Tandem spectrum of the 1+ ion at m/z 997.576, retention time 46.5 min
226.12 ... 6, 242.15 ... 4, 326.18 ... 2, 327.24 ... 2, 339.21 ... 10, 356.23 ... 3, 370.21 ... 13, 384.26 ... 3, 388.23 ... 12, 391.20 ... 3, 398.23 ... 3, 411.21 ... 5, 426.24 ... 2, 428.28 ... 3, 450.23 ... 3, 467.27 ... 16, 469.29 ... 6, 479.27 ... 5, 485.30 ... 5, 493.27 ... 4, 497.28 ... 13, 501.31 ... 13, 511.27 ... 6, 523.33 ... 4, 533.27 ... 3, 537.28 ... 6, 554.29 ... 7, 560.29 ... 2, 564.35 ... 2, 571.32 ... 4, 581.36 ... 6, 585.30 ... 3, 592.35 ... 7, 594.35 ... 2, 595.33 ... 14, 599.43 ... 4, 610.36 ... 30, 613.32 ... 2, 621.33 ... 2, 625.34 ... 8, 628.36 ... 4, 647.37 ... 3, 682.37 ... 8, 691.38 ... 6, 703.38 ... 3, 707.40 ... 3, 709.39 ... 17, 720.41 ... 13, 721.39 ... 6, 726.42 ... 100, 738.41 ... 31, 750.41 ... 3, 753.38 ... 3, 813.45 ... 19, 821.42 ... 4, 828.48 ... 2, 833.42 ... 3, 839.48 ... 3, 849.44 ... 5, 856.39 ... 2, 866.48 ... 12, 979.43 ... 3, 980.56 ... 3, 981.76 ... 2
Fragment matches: y3 +QQL at 388.23 | y4 +L at 501.31 | y6 +PQ at 726.42 | y7 +S at 813.45 | b5 at 497.28 | b6 +L at 610.36 | b7 +Q at 738.41 | b8 +Q at 866.48 | y2-H2O at 242.15 | y3-H2O at 370.21 | y6-NH3 at 709.39 | b5-H2O at 479.27 | b6-H2O at 592.35 | b7-H2O at 720.41 | b7-NH3 at 721.39 | b8-NH3 at 849.44 | a5 at 469.29 | precursor-NH3 at 980.56 | PQ internal at 226.12 | PQL internal at 339.21 | LSPQ internal at 426.24 | PQLQ internal at 467.27 | PQLQQ internal at 595.33
Peptide candidates:
  ALSPQLQQL - secure, 99%
Matched intensity: 70%
Bond coverage: 6 of 8
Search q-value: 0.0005
Observed mass: 996.569 Da
Order taken from the database: A1-L2, P4-Q5

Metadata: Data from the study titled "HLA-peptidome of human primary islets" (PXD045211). The biological material was derived from Homo sapiens. Experimental condition: material: pancreatic islets; clinical group: non-diabetic donor; treatment: none (untreated); extract: HLA class I-bound peptides (W6/32 immunoprecipitation). The analysis was done without digesting the sample with a protease. Acquired on timsTOF SCP.